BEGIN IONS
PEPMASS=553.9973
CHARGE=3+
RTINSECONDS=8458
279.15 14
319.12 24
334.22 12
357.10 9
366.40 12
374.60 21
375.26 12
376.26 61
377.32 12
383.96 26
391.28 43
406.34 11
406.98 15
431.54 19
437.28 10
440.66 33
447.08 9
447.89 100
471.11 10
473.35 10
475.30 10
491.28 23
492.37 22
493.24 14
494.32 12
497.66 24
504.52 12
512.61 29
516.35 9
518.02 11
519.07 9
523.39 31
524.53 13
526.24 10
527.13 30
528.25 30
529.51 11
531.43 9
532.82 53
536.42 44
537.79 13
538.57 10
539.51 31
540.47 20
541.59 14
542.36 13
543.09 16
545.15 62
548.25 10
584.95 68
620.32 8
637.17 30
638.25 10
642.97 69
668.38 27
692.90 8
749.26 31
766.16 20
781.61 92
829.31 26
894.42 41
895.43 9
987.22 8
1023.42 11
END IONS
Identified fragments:
y1	376.26
y2	523.39
y3	637.17
y5^2	440.66
b4	668.38
b5	781.61
b5^2	391.28
b6	894.42
b6^2	447.89
b7^2	512.61
b9^2	642.97
y3-NH3	620.32
a3	527.13
prec-H2O^3	548.25
y1+i	377.32
y2+i	524.53
y3+i	638.25
b6+i	895.43
Sequence: [TMT6plex]-DLPLLIENM[Oxidation]K[TMT6plex] (99%)
Mods: a TMT 6/10/11-plex tag on the N-terminus, oxidation on M9 and a TMT 6/10/11-plex tag on K10
Chemical formula: C69[13C]8H132N14[15N]2O21S
Calculated mass: 1658.9683 Da
Backbone bonds with an ion: 6 of 9
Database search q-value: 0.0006
Organism: Homo sapiens
Neutral mass: 1658.970 Da

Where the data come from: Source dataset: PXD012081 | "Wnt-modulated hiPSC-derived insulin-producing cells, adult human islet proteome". This one is from Homo sapiens. Sample details: run type: fraction series; material: hiPSC-derived pancreatic endocrine cells and adult pancreatic islets (mixed in TMT pool); extract: basic pH reversed-phase peptide fraction. Enzyme used for proteolysis: trypsin. Acquisition: CID on Orbitrap Fusion. Low-resolution MS/MS; allow 0.5 m/z on fragment masses.